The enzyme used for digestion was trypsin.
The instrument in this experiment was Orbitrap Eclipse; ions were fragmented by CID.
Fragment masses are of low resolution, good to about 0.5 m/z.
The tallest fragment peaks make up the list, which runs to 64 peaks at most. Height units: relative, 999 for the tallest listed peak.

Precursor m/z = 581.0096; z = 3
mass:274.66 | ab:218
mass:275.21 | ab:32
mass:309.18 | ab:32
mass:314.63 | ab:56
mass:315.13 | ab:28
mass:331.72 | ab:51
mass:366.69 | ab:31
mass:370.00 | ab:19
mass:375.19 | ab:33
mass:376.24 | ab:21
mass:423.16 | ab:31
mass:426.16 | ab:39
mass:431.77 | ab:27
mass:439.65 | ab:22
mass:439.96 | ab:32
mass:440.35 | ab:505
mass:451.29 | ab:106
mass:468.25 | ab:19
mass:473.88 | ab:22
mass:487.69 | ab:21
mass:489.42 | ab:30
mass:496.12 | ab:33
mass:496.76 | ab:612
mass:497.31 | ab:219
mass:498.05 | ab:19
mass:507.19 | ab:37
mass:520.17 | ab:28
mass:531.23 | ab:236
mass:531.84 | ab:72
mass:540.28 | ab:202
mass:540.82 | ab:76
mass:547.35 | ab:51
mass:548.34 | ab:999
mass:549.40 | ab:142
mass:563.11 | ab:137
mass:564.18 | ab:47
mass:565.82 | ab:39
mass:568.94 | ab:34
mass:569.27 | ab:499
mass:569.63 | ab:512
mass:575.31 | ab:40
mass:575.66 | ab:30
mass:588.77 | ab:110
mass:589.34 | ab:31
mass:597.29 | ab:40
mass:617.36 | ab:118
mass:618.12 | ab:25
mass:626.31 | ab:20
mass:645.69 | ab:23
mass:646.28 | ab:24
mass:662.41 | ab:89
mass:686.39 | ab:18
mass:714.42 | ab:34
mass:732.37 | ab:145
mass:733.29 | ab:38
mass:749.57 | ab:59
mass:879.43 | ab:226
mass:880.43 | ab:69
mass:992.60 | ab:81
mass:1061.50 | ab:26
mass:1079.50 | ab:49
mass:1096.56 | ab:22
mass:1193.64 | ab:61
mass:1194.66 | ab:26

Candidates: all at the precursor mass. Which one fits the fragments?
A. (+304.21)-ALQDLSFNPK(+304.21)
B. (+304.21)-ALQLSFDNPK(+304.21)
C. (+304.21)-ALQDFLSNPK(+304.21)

(C)
The number of matched b and y ions is 12 for A, 11 for B and 17 for C.

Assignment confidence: 99%
Fragment ions: {"274.66": "y2++", "331.72": "y3++", "375.19": "y4++", "440.35": "b5++", "451.29": "y1", "489.42": "b2", "496.76": "b6++", "531.23": "b7-H2O++ or y2-NH3", "540.28": "b7++", "548.34": "y2", "549.40": "y2 isotope", "563.11": "y7++", "588.77": "b8-H2O++ or b8-NH3++", "589.34": "a3", "597.29": "b8++", "617.36": "b3", "662.41": "y3", "714.42": "b4-H2O", "732.37": "b4", "733.29": "b4 isotope", "749.57": "y4", "879.43": "b5", "880.43": "b5 isotope", "992.60": "b6", "1079.50": "b7", "1193.64": "b8", "1194.66": "b8 isotope"}